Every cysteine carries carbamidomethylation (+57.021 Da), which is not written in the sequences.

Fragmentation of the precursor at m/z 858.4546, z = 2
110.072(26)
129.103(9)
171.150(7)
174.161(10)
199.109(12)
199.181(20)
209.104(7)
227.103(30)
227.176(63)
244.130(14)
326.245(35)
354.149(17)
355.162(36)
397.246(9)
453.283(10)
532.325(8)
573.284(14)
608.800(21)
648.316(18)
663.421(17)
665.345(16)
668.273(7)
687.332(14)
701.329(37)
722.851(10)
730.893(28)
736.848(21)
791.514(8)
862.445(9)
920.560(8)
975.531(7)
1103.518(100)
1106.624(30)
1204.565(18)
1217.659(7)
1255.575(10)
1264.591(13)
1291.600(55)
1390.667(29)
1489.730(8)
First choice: LLVVSTPTAADFYYR
Chance of being right: 0.90
Mods: none
Chemical formula: C81H122N18O23
Theoretical neutral mass: 1714.8930 Da
Precursor mass error: +0.9 ppm
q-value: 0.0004
Protein: Sushi repeat-containing protein SRPX (srpx.L, A0A974DMJ7)
Order not shown by the fragments: P7-D11, F12-R15
Peaks accounted for:
- 1103.518: y9
- 227.176: b2
- 1291.600: y11
- 326.245: b3
- 1390.667: y12
- 199.181: a2
- 1204.565: y10
- 648.316: y4
- 244.130: internal TAA
- 199.109: internal TP
- 1489.730: y13

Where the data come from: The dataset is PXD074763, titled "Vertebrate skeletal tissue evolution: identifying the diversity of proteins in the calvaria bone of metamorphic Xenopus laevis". The sample material stems from Xenopus laevis. The study characterises the protein composition of calvaria (frontoparietal) bone from metamorphic Xenopus laevis tadpoles, to compare variation between sister proteins produced by gene duplication. Bone matrix proteins were extracted sequentially with guanidine (E1) and then EDTA (E2) and analysed by shotgun proteomics. Stage NF60 calvaria cleaned with collagenase/trypsin and dried, chondroitinase-treated, then extracted sequentially with 4 M guanidine (E1) and 0.5 M EDTA (E2). SP3 cleanup and trypsin digestion, reversed-phase nanoLC on UltiMate 3000 with Q Exactive HF-X, HCD. Sample details: material: calvaria bone (frontoparietal); time: stage NF60 (metamorphic tadpole). Digestion was done with trypsin. Tandem mass spectra were obtained on Q Exactive HF-X. Note that fragments of known charge are reported as if singly charged.